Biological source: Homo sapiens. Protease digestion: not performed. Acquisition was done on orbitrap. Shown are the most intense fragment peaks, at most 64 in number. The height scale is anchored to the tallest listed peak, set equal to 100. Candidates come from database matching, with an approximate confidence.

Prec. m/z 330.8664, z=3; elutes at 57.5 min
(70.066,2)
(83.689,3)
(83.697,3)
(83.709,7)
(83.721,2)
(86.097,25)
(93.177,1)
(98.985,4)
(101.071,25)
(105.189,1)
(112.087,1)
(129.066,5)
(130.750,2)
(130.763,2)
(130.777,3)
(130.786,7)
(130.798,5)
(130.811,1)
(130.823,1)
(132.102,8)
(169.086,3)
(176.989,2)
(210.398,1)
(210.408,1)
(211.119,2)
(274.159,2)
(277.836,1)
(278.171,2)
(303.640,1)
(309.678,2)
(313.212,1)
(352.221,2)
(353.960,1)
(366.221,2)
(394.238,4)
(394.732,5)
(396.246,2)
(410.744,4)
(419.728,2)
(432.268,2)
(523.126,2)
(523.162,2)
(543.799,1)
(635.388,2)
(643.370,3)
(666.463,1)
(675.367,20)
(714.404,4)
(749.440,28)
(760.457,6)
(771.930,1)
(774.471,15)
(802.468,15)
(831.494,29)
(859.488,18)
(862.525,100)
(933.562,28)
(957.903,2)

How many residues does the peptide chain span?
Number of residues: 9.

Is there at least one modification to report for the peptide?
No reportable modification.

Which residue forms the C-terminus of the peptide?
Residue: leucine or isoleucine (L/I).

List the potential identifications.
GAARYRLAL
Certainty: firm

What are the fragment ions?
- immonium L/I, 86.097
- a2, 101.071
- immonium R-NH3, 112.087
- b2, 129.066
- y1, 132.102
- b7++, 394.732
- y6++, 396.246
- y5, 635.388
- b6, 675.367
- a8, 831.494
- b8, 859.488
- y7, 862.525
- y8, 933.562

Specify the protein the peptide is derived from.
Lymphocyte antigen 75 (LY75, O60449), residues 117 to 125.

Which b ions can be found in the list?
b2, b6, b7 and b8.

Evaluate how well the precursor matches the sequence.
The calculated m/z equals 330.8663; accordingly, the error equals +0.3 ppm.

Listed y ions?
y1, y5, y6, y7 and y8.